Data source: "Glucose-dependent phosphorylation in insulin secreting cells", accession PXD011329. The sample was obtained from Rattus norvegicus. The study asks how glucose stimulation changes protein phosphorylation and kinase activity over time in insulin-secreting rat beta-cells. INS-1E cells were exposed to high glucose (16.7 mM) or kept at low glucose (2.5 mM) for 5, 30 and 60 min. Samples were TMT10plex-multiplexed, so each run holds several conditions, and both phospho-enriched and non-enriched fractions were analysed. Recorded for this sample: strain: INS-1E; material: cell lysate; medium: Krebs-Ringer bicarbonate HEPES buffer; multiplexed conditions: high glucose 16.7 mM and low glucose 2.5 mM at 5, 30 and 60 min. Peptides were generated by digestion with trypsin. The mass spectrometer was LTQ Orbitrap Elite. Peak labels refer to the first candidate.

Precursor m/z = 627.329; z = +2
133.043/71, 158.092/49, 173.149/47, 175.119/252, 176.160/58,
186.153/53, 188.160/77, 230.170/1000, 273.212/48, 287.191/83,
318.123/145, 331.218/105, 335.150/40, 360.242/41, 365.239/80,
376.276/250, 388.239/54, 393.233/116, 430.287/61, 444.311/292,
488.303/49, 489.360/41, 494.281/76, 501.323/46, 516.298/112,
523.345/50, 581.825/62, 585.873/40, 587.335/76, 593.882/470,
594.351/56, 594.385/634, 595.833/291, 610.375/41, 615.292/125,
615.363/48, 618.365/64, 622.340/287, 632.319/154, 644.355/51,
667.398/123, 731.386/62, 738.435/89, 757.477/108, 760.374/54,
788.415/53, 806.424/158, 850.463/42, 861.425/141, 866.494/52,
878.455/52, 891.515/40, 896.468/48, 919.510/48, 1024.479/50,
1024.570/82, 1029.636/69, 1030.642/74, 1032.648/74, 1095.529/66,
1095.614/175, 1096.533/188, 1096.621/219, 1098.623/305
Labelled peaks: y1 175.119, y2 335.150, y5 632.319, y6 760.374, y7 861.425, b1 393.233, b2 494.281, b3 622.340, b5 806.424, b6 919.510, y1-17 158.092, y2-17 318.123, y5-17 615.292, b5-18 788.415, a1 365.239, a3 594.351, a6 891.515, imm(C(cam)) 133.043, whole tag 230.170
Best hit: [+229.1629]-YTQPSIC[+57.0215]R
Assignment confidence: 99%
Formula: C51[13C]4H89N14[15N]O16S
Calculated mass: 1252.6437 Da
Share of listed intensity explained: 36%
Backbone bonds with an ion: 6 of 7
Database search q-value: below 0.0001
Protein match: DNA replication licensing factor MCM6 (Mcm6, A0ABK0L4H1)
Taxon: Rattus norvegicus
Neutral mass: 1252.643 Da
Residues whose order the peaks leave open: P4-S5